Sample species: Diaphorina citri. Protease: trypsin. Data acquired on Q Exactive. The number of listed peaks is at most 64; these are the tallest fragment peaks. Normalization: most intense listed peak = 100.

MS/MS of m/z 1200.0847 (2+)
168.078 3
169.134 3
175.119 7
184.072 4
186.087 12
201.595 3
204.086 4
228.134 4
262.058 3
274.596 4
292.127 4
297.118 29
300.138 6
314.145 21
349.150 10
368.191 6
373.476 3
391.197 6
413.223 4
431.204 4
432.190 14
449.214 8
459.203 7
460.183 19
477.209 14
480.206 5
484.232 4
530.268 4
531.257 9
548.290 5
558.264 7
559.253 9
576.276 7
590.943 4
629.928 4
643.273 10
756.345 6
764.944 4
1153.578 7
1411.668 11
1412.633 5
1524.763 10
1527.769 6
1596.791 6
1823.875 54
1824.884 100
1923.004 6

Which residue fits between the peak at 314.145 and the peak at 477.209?
That is a gap of 163.064, so it matches tyrosine (Y) (residue mass 163.063).

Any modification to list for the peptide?
Yes. What should be reported: methylthio (MMTS) blocking on C18.

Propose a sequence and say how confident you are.
  QGQYVPMAIEEQVAVIYC(mmts)GVR [secure, 99%]

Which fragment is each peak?
b2-H2O at 168.078 | y1 at 175.119 | b2 at 186.087 | int(QV) at 228.134 | int(QY) at 292.127 | b3-NH3 at 297.118 | int(PMA) at 300.138 | b3 at 314.145 | int(GQY) at 349.150 | int(QYV) at 391.197 | int(PMAI) at 413.223 | a4 at 449.214 | b4-H2O at 459.203 | b4-NH3 at 460.183 | b4 at 477.209 | y4 at 480.206 | b5-H2O at 558.264 | b5-NH3 at 559.253 | b5 at 576.276 | y5 at 643.273 | y6 at 756.345 | y10 at 1153.578 | y12 at 1411.668 | y13 at 1524.763 | y16 at 1823.875 | y16 13C at 1824.884

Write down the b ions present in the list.
b2, b3, b4 and b5.

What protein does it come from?
ATP synthase subunit alpha, mitochondrial-like (LOC108253615, A0A3Q0JCM3), residues 466 to 486.

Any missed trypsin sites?
No, none.